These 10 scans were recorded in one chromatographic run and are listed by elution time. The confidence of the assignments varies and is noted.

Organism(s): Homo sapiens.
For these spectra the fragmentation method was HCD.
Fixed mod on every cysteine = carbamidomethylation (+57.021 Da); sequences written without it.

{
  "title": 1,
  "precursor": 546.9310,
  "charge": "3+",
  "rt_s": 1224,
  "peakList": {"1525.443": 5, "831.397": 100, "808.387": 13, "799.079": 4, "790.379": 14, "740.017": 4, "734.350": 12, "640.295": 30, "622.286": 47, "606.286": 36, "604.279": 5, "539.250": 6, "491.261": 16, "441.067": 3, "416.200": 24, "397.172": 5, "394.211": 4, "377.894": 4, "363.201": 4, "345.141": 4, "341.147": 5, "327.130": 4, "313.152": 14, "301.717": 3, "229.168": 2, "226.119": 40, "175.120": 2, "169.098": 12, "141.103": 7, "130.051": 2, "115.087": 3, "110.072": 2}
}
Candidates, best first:
1. PQSPETPAPQN[Deamidated]QTSR - 95%
Precursor mass error: +4.0 ppm
Backbone bonds with an ion: 10 of 14
Matched peaks:
175.12,y1 +R
363.20,y3 +TS
491.26,y4 +Q
606.29,y5 +N[Deamidated]
734.35,y6 +Q
831.40,y7 +P
416.20,y7++
226.12,b2 +PQ
313.15,b3 +S
539.25,b5 +PE
640.30,b6 +T
808.39,b8 +PA
622.29,b6-H2O
790.38,b8-H2O
141.10,internal-PA-CO
169.10,internal-PA
327.13,internal-N[Deamidated]QT-H2O
341.15,internal-PQN[Deamidated]
345.14,internal-N[Deamidated]QT
394.21,internal-PAPQ

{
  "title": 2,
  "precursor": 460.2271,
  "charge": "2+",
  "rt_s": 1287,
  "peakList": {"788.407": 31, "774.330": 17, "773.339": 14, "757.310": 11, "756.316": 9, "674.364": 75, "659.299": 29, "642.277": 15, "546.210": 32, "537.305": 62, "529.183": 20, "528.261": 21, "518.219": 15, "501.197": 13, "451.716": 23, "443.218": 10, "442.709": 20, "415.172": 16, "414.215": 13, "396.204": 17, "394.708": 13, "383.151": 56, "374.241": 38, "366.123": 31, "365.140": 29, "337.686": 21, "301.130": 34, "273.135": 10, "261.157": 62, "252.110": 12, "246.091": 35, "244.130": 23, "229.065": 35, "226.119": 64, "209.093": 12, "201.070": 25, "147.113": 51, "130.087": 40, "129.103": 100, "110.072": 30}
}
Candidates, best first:
1. MNHYINK - 99%
Precursor mass error: +1.6 ppm
Backbone bonds with an ion: 6 of 6
Matched peaks:
147.11,y1 +K
261.16,y2 +N
374.24,y3 +I
537.31,y4 +Y
674.36,y5 +H
337.69,y5++
788.41,y6 +N
394.71,y6++
246.09,b2 +MN
383.15,b3 +H
546.21,b4 +Y
659.30,b5 +I
773.34,b6 +N
129.10,y1-H2O
130.09,y1-NH3
244.13,y2-NH3
229.07,b2-NH3
365.14,b3-H2O
366.12,b3-NH3
529.18,b4-NH3
642.28,b5-NH3
756.32,b6-NH3
518.22,a4
451.72,precursor-NH3++
252.11,internal-NH
273.14,internal-HY-CO
301.13,internal-HY
414.22,internal-HYI
415.17,internal-NHY
528.26,internal-NHYI
110.07,H immonium

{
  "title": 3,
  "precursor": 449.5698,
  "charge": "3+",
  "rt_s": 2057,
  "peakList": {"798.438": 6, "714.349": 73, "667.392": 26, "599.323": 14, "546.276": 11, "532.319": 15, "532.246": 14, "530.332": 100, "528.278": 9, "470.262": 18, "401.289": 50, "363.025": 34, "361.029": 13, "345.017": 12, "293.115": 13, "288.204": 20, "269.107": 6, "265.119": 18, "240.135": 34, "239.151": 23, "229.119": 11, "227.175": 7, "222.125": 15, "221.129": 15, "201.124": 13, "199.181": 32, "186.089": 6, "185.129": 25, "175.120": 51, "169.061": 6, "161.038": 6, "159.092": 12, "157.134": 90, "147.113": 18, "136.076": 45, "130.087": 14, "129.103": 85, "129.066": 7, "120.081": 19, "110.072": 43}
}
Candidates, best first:
1. QKYEMHELLR - 99%
Precursor mass error: +4.7 ppm
Backbone bonds with an ion: 6 of 9
Matched peaks:
175.12,y1 +R
288.20,y2 +L
401.29,y3 +L
530.33,y4 +E
667.39,y5 +H
798.44,y6 +M
239.15,b2-H2O
240.14,b2-NH3
120.08,b2-H2O++
532.25,b4-NH3
199.18,internal-LL-CO
227.18,internal-LL
265.12,internal-YE-CO
269.11,internal-MH
293.12,internal-YE
110.07,H immonium
136.08,Y immonium

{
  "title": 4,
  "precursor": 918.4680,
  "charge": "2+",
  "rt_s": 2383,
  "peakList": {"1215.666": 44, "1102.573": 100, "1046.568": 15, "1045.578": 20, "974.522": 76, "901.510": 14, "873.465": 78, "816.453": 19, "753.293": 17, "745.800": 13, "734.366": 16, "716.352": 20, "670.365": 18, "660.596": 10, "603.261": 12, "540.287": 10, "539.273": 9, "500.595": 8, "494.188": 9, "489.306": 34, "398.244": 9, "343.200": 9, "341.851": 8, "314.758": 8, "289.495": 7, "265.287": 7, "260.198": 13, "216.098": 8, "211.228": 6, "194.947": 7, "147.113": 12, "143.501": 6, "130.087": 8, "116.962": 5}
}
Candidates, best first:
1. AMTGLM[Oxidation]LGATGPTETQIK - 70%
2. AM[Oxidation]TGLMLGATGPTETQIK - 20%
The peaks do not settle the modification site.
Matched peaks, assuming the first:
147.11,y1 +K
260.20,y2 +I
489.31,y4 +TQ
816.45,y7 +PTE
873.47,y8 +G
974.52,y9 +T
1102.57,y11 +GA
1215.67,y12 +L
734.37,b7
130.09,y1-NH3
603.26,b6-H2O
670.37,b7-CH4SO
716.35,b7-H2O
343.20,internal-TQI

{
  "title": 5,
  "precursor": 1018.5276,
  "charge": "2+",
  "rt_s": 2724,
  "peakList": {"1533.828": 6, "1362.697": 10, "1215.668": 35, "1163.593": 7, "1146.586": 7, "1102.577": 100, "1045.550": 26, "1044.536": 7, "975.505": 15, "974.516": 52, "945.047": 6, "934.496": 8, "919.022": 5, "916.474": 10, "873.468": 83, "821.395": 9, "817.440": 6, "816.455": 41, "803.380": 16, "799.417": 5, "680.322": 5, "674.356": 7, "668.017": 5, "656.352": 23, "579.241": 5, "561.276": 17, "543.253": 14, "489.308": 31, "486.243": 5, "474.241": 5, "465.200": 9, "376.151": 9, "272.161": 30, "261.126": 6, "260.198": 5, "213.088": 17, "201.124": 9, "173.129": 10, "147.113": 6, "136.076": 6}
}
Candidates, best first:
1. SLAMTGLM[Oxidation]LGATGPTETQIK - 99%
Precursor mass error: +3.8 ppm
Backbone bonds with an ion: 14 of 19
Matched peaks:
147.11,y1 +K
260.20,y2 +I
489.31,y4 +TQ
816.46,y7 +PTE
873.47,y8 +G
974.52,y9 +T
1045.55,y10 +A
1102.58,y11 +G
1215.67,y12 +L
1362.70,y13 +M[Oxidation]
817.44,y16++ +TGL
201.12,b2 +SL
272.16,b3 +A
561.28,b6 +MTG
674.36,b7 +L
821.40,b8 +M[Oxidation]
1163.59,b12
799.42,y7-NH3
486.24,b5-H2O
543.25,b6-H2O
656.35,b7-H2O
803.38,b8-H2O
916.47,b9-H2O
1044.54,b11-H2O
173.13,a2
261.13,internal-LM[Oxidation]

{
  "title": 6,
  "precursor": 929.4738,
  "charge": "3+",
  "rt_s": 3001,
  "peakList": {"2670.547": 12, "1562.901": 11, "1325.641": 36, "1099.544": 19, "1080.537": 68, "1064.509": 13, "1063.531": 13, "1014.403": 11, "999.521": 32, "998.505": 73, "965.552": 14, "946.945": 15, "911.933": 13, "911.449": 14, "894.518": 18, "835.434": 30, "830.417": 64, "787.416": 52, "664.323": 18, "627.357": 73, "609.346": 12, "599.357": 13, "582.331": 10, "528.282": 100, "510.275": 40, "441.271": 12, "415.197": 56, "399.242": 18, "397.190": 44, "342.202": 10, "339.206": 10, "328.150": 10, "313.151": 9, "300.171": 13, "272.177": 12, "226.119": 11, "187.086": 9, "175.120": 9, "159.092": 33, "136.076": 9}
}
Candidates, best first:
1. Q[Deamidated]VWLVPGLAPSPQSPETPAPQNQTSR - 90%
Precursor mass error: -1.4 ppm
Backbone bonds with an ion: 10 of 25
Matched peaks:
175.12,y1 +R
830.42,y7
998.51,y9 +PA
1099.54,y10 +T
1325.64,y12 +PE
911.45,y17++
946.95,y18++ +A
1080.54,y21++ +PGL
415.20,b3 +Q[Deamidated]VW
528.28,b4 +L
627.36,b5 +V
894.52,b8 +PGL
965.55,b9 +A
397.19,b3-H2O
510.28,b4-H2O
609.35,b5-H2O
599.36,a5
226.12,internal-PQ
272.18,internal-WL-CO
300.17,internal-WL
313.15,internal-SPQ
328.15,internal-PET
339.21,internal-PGLA
399.24,internal-VWL
159.09,W immonium

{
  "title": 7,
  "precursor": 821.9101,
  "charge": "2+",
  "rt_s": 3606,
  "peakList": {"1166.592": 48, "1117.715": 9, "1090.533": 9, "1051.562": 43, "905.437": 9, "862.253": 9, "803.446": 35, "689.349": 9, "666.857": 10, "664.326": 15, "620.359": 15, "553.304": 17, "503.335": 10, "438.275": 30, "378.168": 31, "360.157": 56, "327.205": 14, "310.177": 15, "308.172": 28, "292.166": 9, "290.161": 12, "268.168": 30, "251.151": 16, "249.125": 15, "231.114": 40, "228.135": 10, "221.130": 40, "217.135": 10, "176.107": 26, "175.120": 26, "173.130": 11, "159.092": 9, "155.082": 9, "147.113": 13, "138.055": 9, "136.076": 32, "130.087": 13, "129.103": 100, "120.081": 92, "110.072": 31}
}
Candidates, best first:
1. FTEVDTFHLDKYK - 99%
Precursor mass error: +1.1 ppm
Backbone bonds with an ion: 9 of 12
Matched peaks:
147.11,y1 +K
310.18,y2 +Y
438.28,y3 +K
553.30,y4 +D
803.45,y6 +HL
1051.56,y8 +TF
1166.59,y9 +D
249.13,b2 +FT
378.17,b3 +E
1090.53,b9
129.10,y1-H2O
130.09,y1-NH3
292.17,y2-H2O
689.35,y11-NH3++
231.11,b2-H2O
360.16,b3-H2O
221.13,a2
251.15,internal-HL
110.07,H immonium
120.08,F immonium
136.08,Y immonium

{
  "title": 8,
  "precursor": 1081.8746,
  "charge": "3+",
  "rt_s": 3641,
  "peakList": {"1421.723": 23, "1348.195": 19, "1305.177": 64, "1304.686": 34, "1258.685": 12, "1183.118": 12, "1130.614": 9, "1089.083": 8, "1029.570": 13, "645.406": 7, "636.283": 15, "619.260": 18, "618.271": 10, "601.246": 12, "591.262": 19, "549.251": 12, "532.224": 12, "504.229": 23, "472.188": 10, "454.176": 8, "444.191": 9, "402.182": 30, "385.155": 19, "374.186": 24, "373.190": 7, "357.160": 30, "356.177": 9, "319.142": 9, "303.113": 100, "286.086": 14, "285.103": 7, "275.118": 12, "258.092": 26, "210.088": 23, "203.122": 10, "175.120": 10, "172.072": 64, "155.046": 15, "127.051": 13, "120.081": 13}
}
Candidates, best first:
1. GNMVFSPFGMSLAMTGLMLGATGPTETQIKR - 90%
Precursor mass error: +1.8 ppm
Backbone bonds with an ion: 10 of 30
Matched peaks:
175.12,y1 +R
645.41,y5
1029.57,y9
1130.61,y10 +T
1258.69,y12 +GA
1348.20,y26++
1421.72,y27++ +F
172.07,b2 +GN
303.11,b3 +M
402.18,b4 +V
549.25,b5 +F
636.28,b6 +S
155.05,b2-NH3
285.10,b3-H2O
286.09,b3-NH3
385.16,b4-NH3
532.22,b5-NH3
618.27,b6-H2O
619.26,b6-NH3
275.12,a3
374.19,a4
373.19,internal-MLGA
120.08,F immonium

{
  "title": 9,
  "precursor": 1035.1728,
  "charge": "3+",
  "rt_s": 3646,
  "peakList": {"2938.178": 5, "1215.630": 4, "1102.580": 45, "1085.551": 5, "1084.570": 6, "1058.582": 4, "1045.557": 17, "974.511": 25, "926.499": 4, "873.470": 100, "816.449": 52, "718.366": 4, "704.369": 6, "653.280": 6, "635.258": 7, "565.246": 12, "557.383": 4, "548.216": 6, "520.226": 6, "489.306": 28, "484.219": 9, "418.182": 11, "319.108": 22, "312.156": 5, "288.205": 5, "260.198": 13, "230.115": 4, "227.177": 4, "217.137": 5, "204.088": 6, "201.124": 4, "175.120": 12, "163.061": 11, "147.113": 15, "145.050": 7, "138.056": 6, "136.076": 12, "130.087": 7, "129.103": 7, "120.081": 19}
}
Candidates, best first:
1. GNM[Oxidation]VFSPFGMSLAMTGLMLGATGPTETQIK - 90%
Precursor mass error: +2.2 ppm
Backbone bonds with an ion: 11 of 29
Matched peaks:
147.11,y1 +K
260.20,y2 +I
489.31,y4 +TQ
816.45,y7 +PTE
873.47,y8 +G
974.51,y9 +T
1045.56,y10 +A
1102.58,y11 +G
319.11,b3 +GNM[Oxidation]
418.18,b4 +V
565.25,b5 +F
129.10,y1-H2O
130.09,y1-NH3
1084.57,y11-H2O
1085.55,y11-NH3
548.22,b5-NH3
635.26,b6-NH3
201.12,internal-SL
230.12,internal-TQ
520.23,internal-PFGMS
120.08,F immonium

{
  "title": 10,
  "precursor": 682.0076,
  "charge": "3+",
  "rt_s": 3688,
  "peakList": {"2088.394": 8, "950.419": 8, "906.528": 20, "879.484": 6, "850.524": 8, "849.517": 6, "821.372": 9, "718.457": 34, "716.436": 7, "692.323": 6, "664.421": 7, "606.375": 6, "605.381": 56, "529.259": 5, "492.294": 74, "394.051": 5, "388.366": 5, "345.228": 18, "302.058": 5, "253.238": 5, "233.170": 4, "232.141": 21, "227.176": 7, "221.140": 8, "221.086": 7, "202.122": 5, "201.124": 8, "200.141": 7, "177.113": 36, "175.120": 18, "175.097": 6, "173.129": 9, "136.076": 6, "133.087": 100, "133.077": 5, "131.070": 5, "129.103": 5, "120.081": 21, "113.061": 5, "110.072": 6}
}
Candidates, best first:
1. HFMIYEETSGMLLFLGR - 99%
Precursor mass error: +2.5 ppm
Backbone bonds with an ion: 12 of 16
Matched peaks:
175.12,y1 +R
232.14,y2 +G
345.23,y3 +L
492.29,y4 +F
605.38,y5 +L
718.46,y6 +L
849.52,y7 +M
906.53,y8 +G
529.26,b4
692.32,b5 +Y
821.37,b6 +E
950.42,b7 +E
227.18,internal-LL
110.07,H immonium
120.08,F immonium
136.08,Y immonium